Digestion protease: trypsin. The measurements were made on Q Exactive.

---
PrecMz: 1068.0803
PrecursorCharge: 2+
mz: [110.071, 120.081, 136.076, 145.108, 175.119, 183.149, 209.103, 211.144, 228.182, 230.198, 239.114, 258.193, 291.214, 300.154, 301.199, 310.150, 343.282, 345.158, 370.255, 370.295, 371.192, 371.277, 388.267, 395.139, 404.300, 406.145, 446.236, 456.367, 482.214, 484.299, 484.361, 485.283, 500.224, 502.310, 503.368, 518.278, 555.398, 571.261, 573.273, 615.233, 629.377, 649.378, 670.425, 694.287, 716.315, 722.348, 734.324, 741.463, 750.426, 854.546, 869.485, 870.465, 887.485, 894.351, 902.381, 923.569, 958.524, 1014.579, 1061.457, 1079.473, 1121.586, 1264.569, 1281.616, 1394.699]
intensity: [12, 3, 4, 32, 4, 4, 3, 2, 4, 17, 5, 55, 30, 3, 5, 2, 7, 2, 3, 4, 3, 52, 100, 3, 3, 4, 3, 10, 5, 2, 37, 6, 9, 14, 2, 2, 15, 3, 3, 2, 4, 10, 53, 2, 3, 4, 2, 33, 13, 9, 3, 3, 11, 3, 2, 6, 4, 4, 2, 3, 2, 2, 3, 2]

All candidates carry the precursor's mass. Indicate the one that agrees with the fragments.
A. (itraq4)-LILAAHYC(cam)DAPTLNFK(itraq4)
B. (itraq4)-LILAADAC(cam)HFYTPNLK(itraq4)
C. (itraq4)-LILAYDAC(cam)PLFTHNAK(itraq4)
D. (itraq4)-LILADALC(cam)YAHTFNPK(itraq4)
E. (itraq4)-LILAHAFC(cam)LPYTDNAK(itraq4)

D
Tally of matched b and y ions: 5 for A, 8 for B, 5 for C, 18 for D and 6 for E.

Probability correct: 0.99
Marked peaks: Imm-H (110.07) | Imm-F (120.08) | Imm-Y (136.08) | tag ion (145.11) | int. AH (209.10) | a1 (230.20) | int. HT (239.11) | b1 (258.19) | y1 (291.21) | int. LAD (300.15) | int. AHT (310.15) | a2 (343.28) | int. ALC(cam) (345.16) | y2-18 (370.26) | int. LADA (371.19) | b2 (371.28) | y2 (388.27) | int. C(cam)YA (395.14) | a3 (456.37) | y3-18 (484.30) | b3 (484.36) | y3-17 (485.28) | int. HTFN (500.22) | y3 (502.31) | b4 (555.40) | y4 (649.38) | b5 (670.43) | b6 (741.46) | y5 (750.43) | b7 (854.55) | y6-17 (870.47) | y6 (887.49) | y7 (958.52) | b8 (1014.58) | y8 (1121.59) | y9 (1281.62) | y10 (1394.70)